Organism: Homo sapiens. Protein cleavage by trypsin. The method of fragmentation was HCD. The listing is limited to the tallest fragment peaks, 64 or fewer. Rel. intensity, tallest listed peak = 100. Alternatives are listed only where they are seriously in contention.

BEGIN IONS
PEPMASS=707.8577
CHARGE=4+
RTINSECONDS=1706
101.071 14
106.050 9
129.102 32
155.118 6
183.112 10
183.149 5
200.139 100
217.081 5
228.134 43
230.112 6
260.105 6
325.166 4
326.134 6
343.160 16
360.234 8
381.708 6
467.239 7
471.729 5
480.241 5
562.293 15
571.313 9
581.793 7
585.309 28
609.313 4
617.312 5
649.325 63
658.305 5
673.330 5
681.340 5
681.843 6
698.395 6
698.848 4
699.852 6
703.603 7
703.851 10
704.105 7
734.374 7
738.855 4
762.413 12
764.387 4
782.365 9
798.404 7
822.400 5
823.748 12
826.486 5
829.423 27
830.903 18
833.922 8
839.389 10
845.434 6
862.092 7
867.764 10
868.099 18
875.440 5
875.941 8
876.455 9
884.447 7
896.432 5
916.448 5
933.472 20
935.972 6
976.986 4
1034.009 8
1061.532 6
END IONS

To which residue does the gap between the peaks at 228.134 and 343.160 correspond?
Observed difference: 115.026. Matching residue: aspartate (D). Residue mass: 115.027.

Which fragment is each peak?
immonium Q (101.071) | y1-H2O (129.102) | a2 (200.139) | b2 (228.134) | internal-TQ (230.112) | y6++ (325.166) | b3-NH3 (326.134) | b3 (343.160) | y3 (360.234) | y7++ (381.708) | y9++ (467.239) | y5 (562.293) | y11++ (581.793) | y12++ (617.312) | y6 (649.325) | y13++ (681.340) | y13++ isotope (681.843) | p-NH3++++ (703.603) | p-NH3++++ isotope (703.851) | p-NH3++++ 2nd isotope (704.105) | b13++ (734.374) | y14++ (738.855) | y7 (762.413) | b7-NH3 (764.387) | y15++ (782.365) | b14++ (798.404) | y23+++ (829.423) | b15++ (833.922) | y16++ (839.389) | y24+++ (867.764) | y24+++ isotope (868.099) | b16-H2O++ (875.440) | b16-H2O++ isotope (875.941) | y8 (876.455) | b16++ (884.447) | y9-NH3 (916.448) | y9 (933.472) | b18++ (976.986) | b19++ (1034.009) | y10 (1061.532)

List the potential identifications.
NIDPVKNKEINSDQATQGNISSDRGK [99%]

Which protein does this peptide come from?
Sister chromatid cohesion protein PDS5 homolog A (PDS5A, Q29RF7), residues 1212 to 1237.

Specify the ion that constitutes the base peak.
Peak m/z 200.139 -> a2: the first 2 residues (NI), charge 1+, minus CO.

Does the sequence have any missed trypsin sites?
3 found, after K6, K8 and R24.

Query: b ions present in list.
b2, b3, b13, b14, b15, b16, b18 and b19.